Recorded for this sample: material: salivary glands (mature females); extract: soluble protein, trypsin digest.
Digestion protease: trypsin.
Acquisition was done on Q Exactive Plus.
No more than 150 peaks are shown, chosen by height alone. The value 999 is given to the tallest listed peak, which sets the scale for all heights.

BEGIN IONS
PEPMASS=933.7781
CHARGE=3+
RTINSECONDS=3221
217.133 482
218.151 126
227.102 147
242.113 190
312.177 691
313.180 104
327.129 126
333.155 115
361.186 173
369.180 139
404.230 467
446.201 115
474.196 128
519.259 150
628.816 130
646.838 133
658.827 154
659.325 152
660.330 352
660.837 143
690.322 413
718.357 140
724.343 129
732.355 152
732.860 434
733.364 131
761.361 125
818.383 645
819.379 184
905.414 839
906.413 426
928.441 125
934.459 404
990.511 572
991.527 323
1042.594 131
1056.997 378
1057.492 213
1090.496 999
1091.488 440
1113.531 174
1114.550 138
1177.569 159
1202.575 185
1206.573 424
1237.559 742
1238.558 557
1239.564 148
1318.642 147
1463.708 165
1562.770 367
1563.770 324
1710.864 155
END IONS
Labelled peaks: 218.151 [y2 +AK], 404.230 [y3 +W], 519.259 [y4 +N[Deamidated]], 690.322 [y6 +GN], 761.361 [y7 +A], 818.383 [y8 +G], 905.414 [y9 +S], 1090.496 [y11 +GQ], 1237.559 [y12 +F], 1056.997 [y19^2], 1113.531 [y20^2 +L], 1177.569 [y21^2 +Q], 242.113 [b3 +SGP], 446.201 [b5 +FG], 990.511 [b9], 1202.575 [b11 +PD], 658.827 [b12^2 +N], 1463.708 [b13 +F], 732.355 [b13^2], 1562.770 [b14 +V], 1318.642 [y13-18], 327.129 [internal PDN], 333.155 [internal FGQ], 361.186 [internal NFV], 474.196 [internal PDNF], 659.325 [b12^2 iso1], 819.379 [y8 iso1], 906.413 [y9 iso1], 1057.492 [y19^2 iso1], 1238.558 [y12 iso1], 1239.564 [y12 iso2], 1563.770 [b14 iso1]
Top hit: SGPFGQLFRPDNFVFGQSGAGNN[Deamidated]WAK 50% / SGPFGQIFRPDNFVFGQSGAGNN[Deamidated]WAK 50%
Leucine and isoleucine cannot be told apart here.